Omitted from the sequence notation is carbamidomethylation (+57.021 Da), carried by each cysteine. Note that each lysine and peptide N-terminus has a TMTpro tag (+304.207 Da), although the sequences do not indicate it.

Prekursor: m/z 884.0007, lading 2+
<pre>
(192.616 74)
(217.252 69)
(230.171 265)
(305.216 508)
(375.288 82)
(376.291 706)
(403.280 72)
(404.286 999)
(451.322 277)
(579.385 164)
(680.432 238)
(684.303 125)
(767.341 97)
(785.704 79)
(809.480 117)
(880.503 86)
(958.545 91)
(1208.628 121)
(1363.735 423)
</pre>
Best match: VPSGQNAETQK, almost certain, 99%
Modified residues: only the fixed ones
Molecular formula: C63[13C]14H129N17[15N]4O25
Monoisotopic mass: 1765.9820 Da
Share of listed intensity explained: 79%
Bond coverage: 6 of 10
Organism: Mus musculus
Peak labels:
305.216	whole tag
376.291	a_1
404.286	b_1
451.322	y_1
579.385	y_2
680.432	y_3
809.480	y_4
880.503	y_5
958.545	b_7
1363.735	y_10

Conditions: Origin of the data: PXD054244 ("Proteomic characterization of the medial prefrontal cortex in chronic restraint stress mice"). The material is from Mus musculus. Experimental condition: material: medial prefrontal cortex. Protein cleavage by trypsin. The experiment used Orbitrap Fusion Lumos as its mass spectrometer.